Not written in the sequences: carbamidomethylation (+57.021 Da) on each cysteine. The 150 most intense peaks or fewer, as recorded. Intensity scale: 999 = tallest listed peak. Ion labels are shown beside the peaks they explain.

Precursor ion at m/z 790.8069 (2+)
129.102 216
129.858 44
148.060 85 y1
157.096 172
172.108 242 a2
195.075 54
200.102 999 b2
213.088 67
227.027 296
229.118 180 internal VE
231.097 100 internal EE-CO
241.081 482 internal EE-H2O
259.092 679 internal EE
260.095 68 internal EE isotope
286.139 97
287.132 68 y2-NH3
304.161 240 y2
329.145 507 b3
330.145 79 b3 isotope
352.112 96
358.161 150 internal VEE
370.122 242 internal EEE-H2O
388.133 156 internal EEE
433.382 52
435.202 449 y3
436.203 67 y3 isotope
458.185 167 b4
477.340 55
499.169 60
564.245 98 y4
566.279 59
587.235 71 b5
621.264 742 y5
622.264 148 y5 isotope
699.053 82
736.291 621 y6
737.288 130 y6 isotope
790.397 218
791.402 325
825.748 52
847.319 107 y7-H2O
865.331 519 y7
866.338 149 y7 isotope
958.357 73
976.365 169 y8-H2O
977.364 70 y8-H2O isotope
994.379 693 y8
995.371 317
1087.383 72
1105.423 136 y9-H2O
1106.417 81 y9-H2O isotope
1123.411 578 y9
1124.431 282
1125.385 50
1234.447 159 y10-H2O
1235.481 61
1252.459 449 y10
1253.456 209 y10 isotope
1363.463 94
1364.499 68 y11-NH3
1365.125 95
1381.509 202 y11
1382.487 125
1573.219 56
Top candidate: [Carbamyl]-GVEEEEEDGEMRE, probability 90%
Theoretical neutral mass: 1579.5944 Da; Matched intensity: 77%; Source protein: Small nuclear ribonucleoprotein F (SNRPF, P62306); Protein positions: 74-86; Taxon: Homo sapiens; Observed mass: 1579.599 Da; Stretches of unproven order: G1-V2

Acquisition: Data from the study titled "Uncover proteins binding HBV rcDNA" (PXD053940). The specimen is from Homo sapiens. The sample: strain: HepG2-NTCP-K7; material: cell extract; time: 5 min; extract: streptavidin bead pull-down, urea elution. Digest: trypsin. The peptide ions were fragmented by HCD; the mass spectrometer was Orbitrap Exploris 480.